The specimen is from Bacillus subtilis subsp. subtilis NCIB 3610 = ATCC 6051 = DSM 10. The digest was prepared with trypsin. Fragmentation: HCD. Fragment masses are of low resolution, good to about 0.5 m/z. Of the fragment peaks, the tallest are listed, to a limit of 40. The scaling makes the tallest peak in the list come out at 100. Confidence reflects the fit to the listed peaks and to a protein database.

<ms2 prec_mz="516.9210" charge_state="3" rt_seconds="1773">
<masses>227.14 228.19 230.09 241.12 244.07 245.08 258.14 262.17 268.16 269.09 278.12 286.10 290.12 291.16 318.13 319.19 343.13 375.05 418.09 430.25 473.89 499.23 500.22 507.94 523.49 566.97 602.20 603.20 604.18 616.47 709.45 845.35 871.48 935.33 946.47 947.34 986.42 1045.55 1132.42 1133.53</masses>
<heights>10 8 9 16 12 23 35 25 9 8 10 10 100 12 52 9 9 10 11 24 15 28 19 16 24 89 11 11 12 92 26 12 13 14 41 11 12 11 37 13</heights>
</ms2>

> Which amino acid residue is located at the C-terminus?
Lysine [K].

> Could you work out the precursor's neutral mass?
(m/z − 1.00728) × 3 = 1547.741 Da.

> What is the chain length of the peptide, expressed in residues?
The peptide has 13 residues.

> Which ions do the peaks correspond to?
262.17: y2, 602.20: y5, 845.35: y7, 946.47: y8, 473.89: y8^2, 1045.55: y9, 523.49: y9^2, 1132.42: y10, 566.97: y10^2, 616.47: y11^2, 709.45: y12^2, 318.13: b2, 603.20: b5, 245.08: y2-NH3, 290.12: a2, 947.34: y8 isotope, 1133.53: y10 isotope

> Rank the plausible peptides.
MWVSVTSRPNEDK 0.99